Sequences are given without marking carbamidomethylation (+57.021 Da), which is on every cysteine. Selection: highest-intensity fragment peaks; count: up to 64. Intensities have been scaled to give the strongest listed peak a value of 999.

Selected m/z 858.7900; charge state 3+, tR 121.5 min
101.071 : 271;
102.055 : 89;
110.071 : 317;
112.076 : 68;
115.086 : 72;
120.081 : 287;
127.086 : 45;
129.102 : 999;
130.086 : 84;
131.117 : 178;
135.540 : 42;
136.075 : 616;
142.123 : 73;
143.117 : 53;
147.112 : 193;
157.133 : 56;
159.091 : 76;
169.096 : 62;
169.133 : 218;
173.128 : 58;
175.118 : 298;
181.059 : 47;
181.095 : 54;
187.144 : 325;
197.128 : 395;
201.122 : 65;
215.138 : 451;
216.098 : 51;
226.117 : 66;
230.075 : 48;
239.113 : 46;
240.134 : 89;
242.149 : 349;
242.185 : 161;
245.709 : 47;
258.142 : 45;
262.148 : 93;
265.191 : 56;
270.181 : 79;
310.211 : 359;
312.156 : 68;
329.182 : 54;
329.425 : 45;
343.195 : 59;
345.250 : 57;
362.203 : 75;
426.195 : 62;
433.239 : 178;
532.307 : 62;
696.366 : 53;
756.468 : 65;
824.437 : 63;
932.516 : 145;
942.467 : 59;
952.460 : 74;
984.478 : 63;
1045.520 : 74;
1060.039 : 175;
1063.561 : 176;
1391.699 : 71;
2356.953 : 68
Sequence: LTLQPVDN[Deamidated]STISLQMGTNKVASQK (confidence 75%); alternatively LTLQPVDNSTISLQMGTNKVASQK as its M+1 isotope (confidence 10%); alternatively anything else (confidence 15%)
Measured neutral mass: 2573.348 Da
Peak labels (top candidate):
| m/z | ion |
|---|---|
| 101.071 | imm Q |
| 129.102 | y1-H2O+ |
| 130.086 | y1-NH3+ |
| 147.112 | y1+ |
| 187.144 | a2+ |
| 197.128 | b2-H2O+ |
| 215.138 | b2+ |
| 258.142 | y2-NH3+ |
| 310.211 | b3-H2O+ |
| 312.156 | int. PVD |
| 329.182 | int. SLQ |
| 343.195 | int. TLQ |
| 362.203 | y3+ |
| 433.239 | y4+ |
| 532.307 | y5+ |
| 696.366 | y13++ |
| 932.516 | y9+ |
| 952.460 | b9-NH3+ |
| 1060.039 | y20++ |
| 1063.561 | y10+ |

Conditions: In terms of species, the sample is from Homo sapiens. Recorded for this sample: material: primary fibroblasts; treatment: untreated control; extract: nuclear protein fraction; method: LC-MS/MS Q Exactive, data-dependent, label-free. For digestion, trypsin was used. The fragments were produced by HCD.